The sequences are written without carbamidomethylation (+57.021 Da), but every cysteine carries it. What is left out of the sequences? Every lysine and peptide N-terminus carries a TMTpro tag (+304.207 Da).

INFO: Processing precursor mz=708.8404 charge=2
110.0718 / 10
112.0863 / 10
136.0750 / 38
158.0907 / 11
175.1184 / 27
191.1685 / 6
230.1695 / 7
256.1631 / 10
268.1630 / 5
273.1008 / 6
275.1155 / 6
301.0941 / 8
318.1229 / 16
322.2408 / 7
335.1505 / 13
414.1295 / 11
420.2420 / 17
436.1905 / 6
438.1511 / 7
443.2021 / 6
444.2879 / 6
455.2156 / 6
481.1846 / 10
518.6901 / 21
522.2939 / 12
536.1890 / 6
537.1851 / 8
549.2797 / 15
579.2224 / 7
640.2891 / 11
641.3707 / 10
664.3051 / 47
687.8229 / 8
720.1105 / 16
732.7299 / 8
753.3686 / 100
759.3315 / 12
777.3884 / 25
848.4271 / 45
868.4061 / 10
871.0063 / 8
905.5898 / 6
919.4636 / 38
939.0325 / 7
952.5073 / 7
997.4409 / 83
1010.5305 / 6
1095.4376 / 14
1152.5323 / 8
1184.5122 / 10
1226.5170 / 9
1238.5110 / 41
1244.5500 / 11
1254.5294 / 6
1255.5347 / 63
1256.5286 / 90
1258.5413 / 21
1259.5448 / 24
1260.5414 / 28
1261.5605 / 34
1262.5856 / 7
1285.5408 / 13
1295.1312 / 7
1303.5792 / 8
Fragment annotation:
y1 +R 175.1184
y2 +C 335.1505
y5 +AAY 640.2891
y6 +L 753.3686
y7 +D 868.4061
y8 +E 997.4409
b1 +D 420.2420
b2 +E 549.2797
b3 +D 664.3051
b4 +L 777.3884
b5 +A 848.4271
b6 +A 919.4636
y1-NH3 158.0907
y2-NH3 318.1229
y3-NH3 481.1846
int(LAA) 256.1631
imm(R-NH3) 112.0863
imm(Y) 136.0750
Proposed peptide: DEDLAAYCR
P(correct): 99%
PTMs: only the fixed ones
Formula: C53[13C]7H94N14[15N]2O21S
Theoretical neutral mass: 1415.6676 Da
Precursor mass error: -0.9 ppm
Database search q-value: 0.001
Organism: Homo sapiens
Cleavage: one end was not made by the enzyme

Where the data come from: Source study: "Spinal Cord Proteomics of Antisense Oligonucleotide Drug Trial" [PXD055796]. The sample comes from Homo sapiens. The sample: run type: fraction series; material: spinal cord tissue; extract: high-pH reversed-phase peptide fraction; fraction: 43. Peptides were generated by digestion with trypsin. Instrument used: Orbitrap Astral. Fragmentation used: HCD.